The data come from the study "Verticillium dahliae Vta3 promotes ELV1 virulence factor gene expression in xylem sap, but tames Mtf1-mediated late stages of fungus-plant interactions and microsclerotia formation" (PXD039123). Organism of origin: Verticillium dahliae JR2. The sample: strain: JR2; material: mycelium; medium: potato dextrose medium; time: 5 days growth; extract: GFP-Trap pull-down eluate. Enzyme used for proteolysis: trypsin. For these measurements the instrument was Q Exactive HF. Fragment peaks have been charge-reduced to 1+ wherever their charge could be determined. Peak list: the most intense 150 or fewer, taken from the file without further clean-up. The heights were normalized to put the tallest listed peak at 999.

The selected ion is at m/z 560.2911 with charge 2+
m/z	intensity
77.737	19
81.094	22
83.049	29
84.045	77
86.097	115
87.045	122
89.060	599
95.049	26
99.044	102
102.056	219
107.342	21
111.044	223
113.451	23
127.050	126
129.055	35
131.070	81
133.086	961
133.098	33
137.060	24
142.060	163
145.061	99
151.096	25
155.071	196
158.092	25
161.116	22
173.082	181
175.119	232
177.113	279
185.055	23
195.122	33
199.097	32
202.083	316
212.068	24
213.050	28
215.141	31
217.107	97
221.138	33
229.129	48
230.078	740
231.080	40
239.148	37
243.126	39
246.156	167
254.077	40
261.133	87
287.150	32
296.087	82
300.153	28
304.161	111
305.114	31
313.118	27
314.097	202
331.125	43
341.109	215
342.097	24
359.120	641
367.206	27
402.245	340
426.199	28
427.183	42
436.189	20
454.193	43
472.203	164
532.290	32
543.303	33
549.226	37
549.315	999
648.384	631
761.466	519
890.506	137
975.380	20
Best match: [Carbamidomethyl]-DGELVFGVAR (0.45); or D[Carbamidomethyl]GELVFGVAR (0.15); or something else (0.40)
The fragments leave the site open.
Precursor neutral mass: 1118.568 Da
Fragment ions, assuming the first: 175.119 (y1); 246.156 (y2); 402.245 (y4); 549.315 (y5); 648.384 (y6); 761.466 (y7); 890.506 (y8); 230.078 (b2); 359.120 (b3); 472.203 (b4); 158.092 (y1-NH3); 229.129 (y2-NH3); 532.290 (y5-NH3); 212.068 (b2-H2O); 341.109 (b3-H2O); 454.193 (b4-H2O); 145.061 (a1); 202.083 (a2); 331.125 (a3); 300.153 (int(GEL)); 84.045 (imm. E-H2O); 86.097 (imm. L/I); 102.056 (imm. E); 231.080 (b2 isotope)